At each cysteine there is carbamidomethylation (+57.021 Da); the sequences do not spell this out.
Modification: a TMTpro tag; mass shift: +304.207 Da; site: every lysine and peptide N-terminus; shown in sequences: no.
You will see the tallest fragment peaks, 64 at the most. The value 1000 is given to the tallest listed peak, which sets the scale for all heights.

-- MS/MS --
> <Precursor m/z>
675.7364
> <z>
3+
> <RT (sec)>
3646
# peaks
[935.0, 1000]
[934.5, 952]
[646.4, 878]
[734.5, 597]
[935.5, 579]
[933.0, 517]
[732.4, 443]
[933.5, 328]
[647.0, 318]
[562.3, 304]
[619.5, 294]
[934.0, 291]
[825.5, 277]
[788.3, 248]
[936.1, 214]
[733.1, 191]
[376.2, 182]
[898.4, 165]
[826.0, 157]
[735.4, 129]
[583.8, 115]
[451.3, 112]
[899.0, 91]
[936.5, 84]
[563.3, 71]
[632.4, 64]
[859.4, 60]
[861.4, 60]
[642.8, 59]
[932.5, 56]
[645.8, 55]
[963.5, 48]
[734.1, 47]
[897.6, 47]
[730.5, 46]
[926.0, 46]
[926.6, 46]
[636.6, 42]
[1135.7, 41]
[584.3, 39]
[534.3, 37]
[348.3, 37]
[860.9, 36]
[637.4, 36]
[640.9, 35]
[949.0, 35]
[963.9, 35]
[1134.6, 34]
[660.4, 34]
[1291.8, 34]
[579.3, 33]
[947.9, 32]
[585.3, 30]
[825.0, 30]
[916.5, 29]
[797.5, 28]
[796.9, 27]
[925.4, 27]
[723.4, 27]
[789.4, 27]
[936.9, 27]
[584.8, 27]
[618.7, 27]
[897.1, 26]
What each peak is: 646.4 b6++, 734.5 y4, 732.4 y8++, 562.3 b2, 619.5 y6++, 825.5 y9++, 788.3 b9++ or b4, 376.2 b1, 735.4 y4 13C, 583.8 y5++, 451.3 y1, 859.4 b5, 534.3 a2, 348.3 a1, 1291.8 b6
Peptide matches: {"AWPEAKPGEK": "99%"}
Formula: C75[13C]21H152N16[15N]6O24
Calculated mass: 2024.1876 Da
Mass error: -0.1 ppm
Bond coverage: 6 of 9
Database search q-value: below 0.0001
Protein's organism: Streptomyces formicae

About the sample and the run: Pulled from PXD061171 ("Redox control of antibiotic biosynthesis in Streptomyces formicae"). The sample derives from Streptomyces formicae. Experimental condition: material: whole-cell biomass; medium: SFM agar; time: 5 days growth. Proteolytic enzyme: trypsin. Spectra were recorded on Orbitrap Eclipse using CID fragmentation. Expect fragment mass errors of up to 0.5 m/z.